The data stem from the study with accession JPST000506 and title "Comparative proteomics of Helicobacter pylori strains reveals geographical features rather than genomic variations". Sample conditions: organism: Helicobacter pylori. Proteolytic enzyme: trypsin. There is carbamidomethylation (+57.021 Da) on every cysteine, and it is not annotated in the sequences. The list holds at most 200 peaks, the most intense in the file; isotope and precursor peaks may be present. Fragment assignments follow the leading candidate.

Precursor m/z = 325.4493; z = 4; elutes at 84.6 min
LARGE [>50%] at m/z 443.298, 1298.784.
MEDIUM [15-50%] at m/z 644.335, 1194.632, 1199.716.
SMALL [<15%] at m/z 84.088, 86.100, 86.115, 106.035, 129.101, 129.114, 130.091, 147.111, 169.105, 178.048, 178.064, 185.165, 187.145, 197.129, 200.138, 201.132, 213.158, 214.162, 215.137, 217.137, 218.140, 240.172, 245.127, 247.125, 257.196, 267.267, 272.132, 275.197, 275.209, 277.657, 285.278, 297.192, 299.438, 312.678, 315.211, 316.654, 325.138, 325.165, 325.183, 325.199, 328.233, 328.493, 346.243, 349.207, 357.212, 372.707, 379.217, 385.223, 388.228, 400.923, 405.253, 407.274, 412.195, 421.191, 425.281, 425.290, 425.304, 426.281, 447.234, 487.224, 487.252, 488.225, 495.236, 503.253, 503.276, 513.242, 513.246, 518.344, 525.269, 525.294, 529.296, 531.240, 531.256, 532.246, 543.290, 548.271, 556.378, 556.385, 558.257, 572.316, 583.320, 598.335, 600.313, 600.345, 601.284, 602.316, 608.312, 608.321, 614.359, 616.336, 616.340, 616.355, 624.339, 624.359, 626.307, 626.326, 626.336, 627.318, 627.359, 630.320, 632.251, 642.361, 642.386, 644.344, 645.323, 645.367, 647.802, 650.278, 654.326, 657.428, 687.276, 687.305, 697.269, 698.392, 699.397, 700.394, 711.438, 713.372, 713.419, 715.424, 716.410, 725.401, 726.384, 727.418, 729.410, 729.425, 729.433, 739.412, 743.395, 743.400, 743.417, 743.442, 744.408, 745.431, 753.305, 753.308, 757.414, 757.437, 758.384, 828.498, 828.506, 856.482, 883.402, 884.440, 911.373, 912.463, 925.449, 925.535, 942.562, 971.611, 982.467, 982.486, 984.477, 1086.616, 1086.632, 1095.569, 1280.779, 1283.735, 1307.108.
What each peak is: parent at 1298.784, y4 at 443.298, y11 at 1199.716, y10 at 1086.632, a2 at 185.165, y3 at 346.243, internal PAK at 297.192, b2 at 213.158, b7-H2O at 725.401, y2 at 275.209, a8 at 828.498, y1-H2O at 129.101, b6 at 642.361, y4-H2O at 425.290, b7 at 743.400, b6-H2O at 624.339, y5 at 556.378, b7 isotope at 744.408, internal IDR at 385.223, y3-H2O at 328.233, y2-H2O at 257.196, y1 at 147.111, b6-H2O^2+ at 312.678, b8 at 856.482, imm. R at 129.114, b2 isotope at 214.162, y9 at 971.611, y11^2+ at 600.345, y6 at 657.428, b7-NH3 at 726.384, y1-NH3 at 130.091, a6 at 614.359
Proposed sequence: VIDRGTTIPAKK (99%)
Modified residues: none; Protein match: Chaperone protein DnaK (dnaK, P55994); Location: 405-416; Organism: Helicobacter pylori; Observed mass: 1297.768 Da; Residues the ladder does not order: R4-T6